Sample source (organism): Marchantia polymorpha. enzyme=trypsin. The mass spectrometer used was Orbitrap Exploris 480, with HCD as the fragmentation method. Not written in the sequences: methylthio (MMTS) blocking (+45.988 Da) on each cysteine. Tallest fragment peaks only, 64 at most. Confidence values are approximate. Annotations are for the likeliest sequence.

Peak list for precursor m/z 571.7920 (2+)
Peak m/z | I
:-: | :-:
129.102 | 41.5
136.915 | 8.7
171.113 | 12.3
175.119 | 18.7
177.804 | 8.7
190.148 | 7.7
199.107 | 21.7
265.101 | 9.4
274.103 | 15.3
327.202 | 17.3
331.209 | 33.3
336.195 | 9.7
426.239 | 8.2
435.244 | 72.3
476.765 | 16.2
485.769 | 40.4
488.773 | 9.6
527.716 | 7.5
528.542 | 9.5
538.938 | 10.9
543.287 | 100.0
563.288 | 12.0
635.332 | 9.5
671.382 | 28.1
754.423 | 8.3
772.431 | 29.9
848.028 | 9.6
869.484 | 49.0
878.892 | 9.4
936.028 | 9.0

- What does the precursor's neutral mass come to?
  Subtract 1.00728 from the m/z and multiply the result by 2: 1141.569 Da.

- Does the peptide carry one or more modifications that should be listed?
  No modification to report.

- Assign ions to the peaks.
  internal TP-CO (171.113), y1 (175.119), internal TP (199.107), b3 (274.103), internal PTK (327.202), y3 (331.209), y6^2+ (336.195), y8-H2O^2+ (426.239), y8^2+ (435.244), y9-H2O^2+ (476.765), y9^2+ (485.769), y5 (543.287), y6 (671.382), y7-H2O (754.423), y7 (772.431), y8 (869.484)

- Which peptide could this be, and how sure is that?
  GDTPTKPDVGR
Est. probability: 0.99

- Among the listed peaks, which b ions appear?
  b3.